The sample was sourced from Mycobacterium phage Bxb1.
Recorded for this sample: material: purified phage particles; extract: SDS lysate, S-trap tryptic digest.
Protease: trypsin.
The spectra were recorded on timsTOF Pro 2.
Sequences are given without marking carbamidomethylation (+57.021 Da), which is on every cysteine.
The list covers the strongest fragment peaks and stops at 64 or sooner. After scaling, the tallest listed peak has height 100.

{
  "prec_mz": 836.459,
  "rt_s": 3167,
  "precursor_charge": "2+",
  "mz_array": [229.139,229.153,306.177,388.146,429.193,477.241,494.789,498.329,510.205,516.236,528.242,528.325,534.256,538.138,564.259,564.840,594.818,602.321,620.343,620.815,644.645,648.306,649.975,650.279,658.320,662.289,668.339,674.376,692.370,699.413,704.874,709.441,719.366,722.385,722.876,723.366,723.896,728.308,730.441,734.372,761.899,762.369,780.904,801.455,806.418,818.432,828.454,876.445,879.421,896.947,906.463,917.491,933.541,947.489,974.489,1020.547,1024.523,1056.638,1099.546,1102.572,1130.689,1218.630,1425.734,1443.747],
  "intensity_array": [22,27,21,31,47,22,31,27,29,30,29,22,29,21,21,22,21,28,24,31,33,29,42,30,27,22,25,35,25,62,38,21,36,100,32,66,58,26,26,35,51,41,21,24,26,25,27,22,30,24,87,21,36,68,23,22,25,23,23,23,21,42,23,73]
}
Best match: NIVKPFPFLADNSPL (possible)
Observed mass: 1670.903 Da
Marked peaks:
* 229.153 = y2
* 699.413 = b6
* 722.385 = b13 2+
* 761.899 = b14-H2O 2+
* 876.445 = y8
* 1056.638 = b9
* 1102.572 = y10-H2O
* 1425.734 = b13-H2O
* 1443.747 = b13